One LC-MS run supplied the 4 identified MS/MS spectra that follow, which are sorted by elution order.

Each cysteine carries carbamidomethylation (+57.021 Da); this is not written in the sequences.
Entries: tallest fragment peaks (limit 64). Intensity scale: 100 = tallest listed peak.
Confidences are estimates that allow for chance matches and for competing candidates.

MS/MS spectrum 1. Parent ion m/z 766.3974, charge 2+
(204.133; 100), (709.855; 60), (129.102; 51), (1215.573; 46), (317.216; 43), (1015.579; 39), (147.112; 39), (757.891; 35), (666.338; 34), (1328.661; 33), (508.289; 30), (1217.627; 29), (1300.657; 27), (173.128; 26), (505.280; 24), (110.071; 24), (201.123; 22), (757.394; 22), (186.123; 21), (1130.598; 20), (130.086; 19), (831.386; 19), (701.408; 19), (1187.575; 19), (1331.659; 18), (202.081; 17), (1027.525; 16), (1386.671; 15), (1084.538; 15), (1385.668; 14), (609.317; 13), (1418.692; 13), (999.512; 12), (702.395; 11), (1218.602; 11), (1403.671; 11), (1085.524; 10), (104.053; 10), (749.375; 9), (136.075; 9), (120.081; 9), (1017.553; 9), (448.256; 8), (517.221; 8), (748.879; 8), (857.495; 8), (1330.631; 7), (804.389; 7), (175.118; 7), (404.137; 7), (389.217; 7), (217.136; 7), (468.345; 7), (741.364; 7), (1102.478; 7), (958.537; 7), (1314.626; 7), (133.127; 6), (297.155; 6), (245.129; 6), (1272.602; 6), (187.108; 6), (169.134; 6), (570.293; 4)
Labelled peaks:
- Imm-M, 104.053
- y1-H2O, 129.102
- y1-NH3, 130.086
- y1, 147.112
- a2, 173.128
- y2-H2O, 186.123
- y2-NH3, 187.108
- b2, 201.123
- int(SN), 202.081
- y2, 204.133
- int(ML-CO), 217.136
- int(ML), 245.129
- b3-H2O, 297.155
- y3, 317.216
- int(SNSD), 404.137
- y4, 448.256
- y5, 505.280
- y10²⁺, 508.289
- b5, 517.221
- y12²⁺, 609.317
- y13²⁺, 666.338
- y7, 701.408
- y14²⁺, 709.855
- parent-H2O²⁺, 757.394
- parent-NH3²⁺, 757.891
- b8, 831.386
- y8, 857.495
- y9, 958.537
- a10, 999.512
- y10, 1015.579
- b10, 1027.525
- b11, 1084.538
- y11, 1130.598
- a12, 1187.575
- b12, 1215.573
- y12, 1217.627
- a13, 1300.657
- y13-NH3, 1314.626
- b13, 1328.661
- y13, 1331.659
- b14, 1385.668
- b14 M+1, 1386.671
- y14, 1418.692
Top hit: ISNSDGTRPVGMLGK (confidence 0.99)
Share of listed intensity explained: 84% | Order taken from the database: P9-V10

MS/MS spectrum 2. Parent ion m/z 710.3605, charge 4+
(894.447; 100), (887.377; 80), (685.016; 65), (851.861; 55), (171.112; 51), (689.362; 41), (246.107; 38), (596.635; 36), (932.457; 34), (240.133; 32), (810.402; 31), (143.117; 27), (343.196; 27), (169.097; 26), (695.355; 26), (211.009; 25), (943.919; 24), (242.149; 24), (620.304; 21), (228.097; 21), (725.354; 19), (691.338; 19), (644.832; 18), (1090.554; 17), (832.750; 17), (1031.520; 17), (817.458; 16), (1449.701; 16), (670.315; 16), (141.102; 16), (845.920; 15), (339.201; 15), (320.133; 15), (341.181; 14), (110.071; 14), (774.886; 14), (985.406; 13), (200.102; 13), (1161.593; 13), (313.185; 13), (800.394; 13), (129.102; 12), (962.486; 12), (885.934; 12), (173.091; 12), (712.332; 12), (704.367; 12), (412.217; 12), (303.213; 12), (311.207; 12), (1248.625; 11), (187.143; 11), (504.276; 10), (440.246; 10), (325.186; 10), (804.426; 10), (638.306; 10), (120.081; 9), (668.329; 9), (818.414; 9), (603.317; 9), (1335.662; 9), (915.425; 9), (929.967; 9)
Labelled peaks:
- y1-H2O, 129.102
- int(AP-CO), 141.102
- a2, 143.117
- int(AP), 169.097
- b2, 171.112
- int(AT), 173.091
- int(SSA-H2O), 228.097
- int(APA), 240.133
- b3, 242.149
- int(SSA), 246.107
- b4-H2O, 325.186
- int(PAAV), 339.201
- int(DKP), 341.181
- b4, 343.196
- int(ADKP), 412.217
- b5, 440.246
- y18³⁺, 596.635
- y13²⁺, 668.329
- y6, 689.362
- y14²⁺, 725.354
- y15²⁺, 774.886
- y25³⁺, 800.394
- b9-H2O, 804.426
- y16²⁺, 810.402
- y7, 817.458
- y26³⁺, 832.750
- y17²⁺, 845.920
- y18-NH3²⁺, 885.934
- y18²⁺, 894.447
- y19²⁺, 929.967
- b11-H2O, 962.486
- y10, 1090.554
- y11, 1161.593
- y12, 1248.625
- y13, 1335.662
- y14, 1449.701
Top hit: VAATPPPSTASAPAAVNSSASADKPLSNMK (confidence 0.99)
Share of listed intensity explained: 57% | Order taken from the database: V1-A2, P6-S11, S21-D23, P25-K30

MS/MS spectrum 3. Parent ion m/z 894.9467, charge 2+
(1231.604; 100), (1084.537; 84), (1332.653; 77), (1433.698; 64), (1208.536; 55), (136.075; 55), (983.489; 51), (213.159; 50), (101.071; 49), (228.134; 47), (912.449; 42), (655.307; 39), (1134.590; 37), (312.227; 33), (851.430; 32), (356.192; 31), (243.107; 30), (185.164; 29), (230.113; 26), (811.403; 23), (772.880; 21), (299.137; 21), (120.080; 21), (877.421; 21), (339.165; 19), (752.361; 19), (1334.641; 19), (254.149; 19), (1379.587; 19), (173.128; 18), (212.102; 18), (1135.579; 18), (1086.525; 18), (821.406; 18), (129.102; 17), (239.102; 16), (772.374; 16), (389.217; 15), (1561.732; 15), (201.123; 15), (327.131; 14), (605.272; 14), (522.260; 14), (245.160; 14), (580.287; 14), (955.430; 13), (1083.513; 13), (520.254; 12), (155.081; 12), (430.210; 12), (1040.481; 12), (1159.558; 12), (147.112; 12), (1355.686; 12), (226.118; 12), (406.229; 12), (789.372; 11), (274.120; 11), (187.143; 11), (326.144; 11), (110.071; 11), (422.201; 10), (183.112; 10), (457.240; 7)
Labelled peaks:
- Imm-Q, 101.071
- Imm-F, 120.080
- Imm-Y, 136.075
- int(PG), 155.081
- int(QT-H2O), 212.102
- b2, 228.134
- int(QT), 230.113
- y2, 239.102
- int(NQ), 243.107
- int(PGV), 254.149
- int(YY-CO), 299.137
- int(YY), 327.131
- b3-NH3, 339.165
- b3, 356.192
- b4, 457.240
- y6, 655.307
- y14-H2O²⁺, 772.374
- y14-H2O²⁺ M+1, 772.880
- b7-NH3, 789.372
- y7, 811.403
- y8, 912.449
- y9, 983.489
- y10, 1084.537
- b10, 1134.590
- y11, 1231.604
- y12, 1332.653
- y13, 1433.698
Top hit: LNQTTFTATRPGVYYG (confidence 0.99)
Share of listed intensity explained: 59% | Order taken from the database: L1-N2, P11-Y14, Y15-G16

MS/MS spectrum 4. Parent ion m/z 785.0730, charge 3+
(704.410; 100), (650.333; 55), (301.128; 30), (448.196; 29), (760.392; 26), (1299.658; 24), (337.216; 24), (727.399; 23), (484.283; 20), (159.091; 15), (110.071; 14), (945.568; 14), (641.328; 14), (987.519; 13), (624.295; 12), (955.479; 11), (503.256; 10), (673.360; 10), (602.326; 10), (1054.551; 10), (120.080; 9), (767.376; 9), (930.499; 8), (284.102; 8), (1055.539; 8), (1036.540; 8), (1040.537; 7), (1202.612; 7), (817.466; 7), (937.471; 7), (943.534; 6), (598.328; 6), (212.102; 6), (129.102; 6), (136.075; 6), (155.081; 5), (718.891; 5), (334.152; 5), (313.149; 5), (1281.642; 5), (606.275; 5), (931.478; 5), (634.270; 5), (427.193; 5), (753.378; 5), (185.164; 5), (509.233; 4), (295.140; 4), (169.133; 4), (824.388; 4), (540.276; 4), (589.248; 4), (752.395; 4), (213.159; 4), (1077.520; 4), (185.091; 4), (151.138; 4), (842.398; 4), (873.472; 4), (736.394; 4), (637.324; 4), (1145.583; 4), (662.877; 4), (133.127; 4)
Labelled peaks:
- a2, 185.164
- int(PGG), 212.102
- b2, 213.159
- int(GPSA), 313.149
- int(PGGTGG), 427.193
- y5, 503.256
- y6, 602.326
- y15-H2O²⁺, 641.328
- y15²⁺, 650.333
- y7, 673.360
- y8, 760.392
- y9, 873.472
- y10, 930.499
- b12-H2O, 937.471
- b12, 955.479
- y11, 987.519
- b13-H2O, 1036.540
- b13, 1054.551
- y13, 1145.583
- y14, 1202.612
- y15-H2O, 1281.642
- y15, 1299.658
Top hit: VLSGPSAGSAAGVPGGTGGLSAVSSGPR (confidence 0.90)
Share of listed intensity explained: 36% | Order taken from the database: V1-L2, S3-G12, G16-T17, S24-R28

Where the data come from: Source species: Homo sapiens. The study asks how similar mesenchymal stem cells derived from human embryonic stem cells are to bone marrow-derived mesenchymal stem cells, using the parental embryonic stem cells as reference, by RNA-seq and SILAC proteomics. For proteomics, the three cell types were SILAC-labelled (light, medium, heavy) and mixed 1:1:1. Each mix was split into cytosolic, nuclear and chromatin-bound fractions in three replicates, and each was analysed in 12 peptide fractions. The sample: material: cultured cells; method: SILAC triplex (light, medium, heavy), Q Exactive HCD DDA; mixed cell types: embryonic stem cells, embryonic stem cell-derived MSC, bone marrow-derived MSC; extract: chromatin-bound protein fraction; fraction: 12. Dissociation method: HCD.